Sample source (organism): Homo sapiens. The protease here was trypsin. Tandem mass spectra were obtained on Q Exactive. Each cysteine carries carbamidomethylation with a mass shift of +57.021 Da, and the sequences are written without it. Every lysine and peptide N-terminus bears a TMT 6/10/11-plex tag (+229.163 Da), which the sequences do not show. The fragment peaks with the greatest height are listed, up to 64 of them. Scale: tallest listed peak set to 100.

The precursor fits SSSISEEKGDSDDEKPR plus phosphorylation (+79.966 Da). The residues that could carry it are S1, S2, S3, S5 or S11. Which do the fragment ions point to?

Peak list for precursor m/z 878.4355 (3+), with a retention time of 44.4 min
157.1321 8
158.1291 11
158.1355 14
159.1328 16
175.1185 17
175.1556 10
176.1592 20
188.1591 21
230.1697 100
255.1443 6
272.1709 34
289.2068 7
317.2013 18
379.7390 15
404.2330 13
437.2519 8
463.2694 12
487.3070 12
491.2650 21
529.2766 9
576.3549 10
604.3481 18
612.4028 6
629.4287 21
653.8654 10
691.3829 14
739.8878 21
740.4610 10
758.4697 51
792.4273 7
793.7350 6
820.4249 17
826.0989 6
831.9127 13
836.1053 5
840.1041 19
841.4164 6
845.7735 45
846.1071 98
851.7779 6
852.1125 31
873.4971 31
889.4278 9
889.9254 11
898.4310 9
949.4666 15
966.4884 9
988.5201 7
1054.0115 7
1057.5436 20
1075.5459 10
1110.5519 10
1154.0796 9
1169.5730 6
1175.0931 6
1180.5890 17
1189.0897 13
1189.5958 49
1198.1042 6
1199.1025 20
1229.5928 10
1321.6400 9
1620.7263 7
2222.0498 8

The position is S11, as in SSSISEEKGDS[Phospho]DDEKPR. b10++ at 739.8878, b6 at 820.4249 and b7 at 949.4666 can be explained by S11 but not by S5. What is seen for b3 at 491.2650, b4 at 604.3481 and b10++ at 739.8878 fits S11 and does not fit S3. Fits S11, not S2: b3 at 491.2650, b4 at 604.3481 and b10++ at 739.8878.

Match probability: 99%
What each peak is:
230.17: cleaved tag
846.11: precursor-H3PO4+++ isotope
758.47: y4
845.77: precursor-H3PO4+++
272.17: y2
873.50: y5
629.43: y3
739.89: b10++
491.27: b3
1057.54: y7-H3PO4
317.20: b1
604.35: b4
175.12: y1
820.42: b6
379.74: y4++
949.47: b7
691.38: b5
831.91: b12-H3PO4++
404.23: b2
463.27: a3
487.31: internal-EK
889.93: b13-H3PO4++ isotope
576.35: a4
653.87: b8++
1229.59: y9-H3PO4
740.46: y4-H2O
966.49: y13-H3PO4++
889.43: b13-H3PO4++
898.43: y11-H2O++
529.28: y7-H3PO4++
437.25: y5++
792.43: a6
988.52: y6
289.21: a1
255.14: y2-NH3
612.40: y3-NH3